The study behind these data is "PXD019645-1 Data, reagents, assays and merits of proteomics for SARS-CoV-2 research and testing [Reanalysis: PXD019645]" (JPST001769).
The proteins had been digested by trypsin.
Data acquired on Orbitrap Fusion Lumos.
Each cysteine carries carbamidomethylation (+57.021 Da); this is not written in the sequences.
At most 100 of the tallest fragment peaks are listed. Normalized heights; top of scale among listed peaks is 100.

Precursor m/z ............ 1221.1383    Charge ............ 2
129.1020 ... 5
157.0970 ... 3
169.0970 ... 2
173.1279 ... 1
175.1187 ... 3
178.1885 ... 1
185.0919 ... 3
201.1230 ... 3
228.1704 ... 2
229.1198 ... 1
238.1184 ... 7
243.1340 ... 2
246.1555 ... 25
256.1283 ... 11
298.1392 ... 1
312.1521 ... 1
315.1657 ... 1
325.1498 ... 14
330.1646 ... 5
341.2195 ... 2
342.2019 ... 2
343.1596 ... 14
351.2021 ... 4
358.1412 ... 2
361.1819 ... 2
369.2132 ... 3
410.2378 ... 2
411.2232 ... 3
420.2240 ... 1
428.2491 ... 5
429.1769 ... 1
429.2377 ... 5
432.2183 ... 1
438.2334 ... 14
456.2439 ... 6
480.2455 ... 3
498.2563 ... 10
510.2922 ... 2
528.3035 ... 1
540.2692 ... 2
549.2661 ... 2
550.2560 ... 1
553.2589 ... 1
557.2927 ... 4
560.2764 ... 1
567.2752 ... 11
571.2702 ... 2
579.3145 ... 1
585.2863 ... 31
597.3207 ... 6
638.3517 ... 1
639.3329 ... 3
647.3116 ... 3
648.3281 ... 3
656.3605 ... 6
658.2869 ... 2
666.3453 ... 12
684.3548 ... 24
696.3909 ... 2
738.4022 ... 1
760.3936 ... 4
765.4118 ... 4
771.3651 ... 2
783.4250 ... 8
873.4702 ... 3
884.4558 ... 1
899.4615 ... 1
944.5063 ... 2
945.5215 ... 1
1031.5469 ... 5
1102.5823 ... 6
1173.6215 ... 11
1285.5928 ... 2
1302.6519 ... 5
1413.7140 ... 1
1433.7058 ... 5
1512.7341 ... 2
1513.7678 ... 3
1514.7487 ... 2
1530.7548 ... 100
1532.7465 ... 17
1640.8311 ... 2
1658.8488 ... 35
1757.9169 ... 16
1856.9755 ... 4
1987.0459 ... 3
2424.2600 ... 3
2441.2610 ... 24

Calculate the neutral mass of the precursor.
The m/z less the proton mass (1.00728), all multiplied by 2, is 2440.262 Da.

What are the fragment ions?
y15 at 1530.7548 | y16 at 1658.8488 | b6 at 585.2863 | y2 at 246.1555 | p at 2441.2610 | b7 at 684.3548 | y17 at 1757.9169 | b5-H2O at 438.2334 | b4 at 343.1596 | b4-H2O at 325.1498 | b7-H2O at 666.3453 | y12 at 1173.6215 | b3 at 256.1283 | b6-H2O at 567.2752 | internal PASIE at 498.2563 | b8 at 783.4250 | b3-H2O at 238.1184 | a7 at 656.3605 | y11 at 1102.5823 | b5 at 456.2439 | internal PASIEV at 597.3207 | y13 at 1302.6519 | a5 at 428.2491 | y10 at 1031.5469 | y14 at 1433.7058 | internal SIE at 330.1646 | y7 at 760.3936 | b8-H2O at 765.4118 | y18 at 1856.9755 | a6 at 557.2927 | y6 at 647.3116 | b2 at 185.0919 | y8 at 873.4702 | a2 at 157.0970 | y1 at 175.1187 | internal SI at 201.1230 | internal PASI at 369.2132 | y15-H2O at 1512.7341 | internal PA at 169.0970 | internal IEV at 342.2019 | internal VK at 228.1704 | internal IE at 243.1340 | y9 at 944.5063 | internal PME at 358.1412 | y16-H2O at 1640.8311 | y3 at 361.1819 | a4 at 315.1657 | internal EV at 229.1198 | internal SIE-H2O at 312.1521 | y5 at 560.2764 | internal PMEA at 429.1769 | internal SI-CO at 173.1279 | y4 at 432.2183

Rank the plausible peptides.
1. SPASIEVVKPMEAASAILSQADAR, 0.99

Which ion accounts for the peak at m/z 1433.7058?
m/z: 1433.7058 | Ion: y14 | Description: the last 14 residues (MEAASAILSQADAR), charge 1+

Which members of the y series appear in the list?
y1, y2, y3, y4, y5, y6, y7, y8, y9, y10, y11, y12, y13, y14, y15, y16, y17 and y18.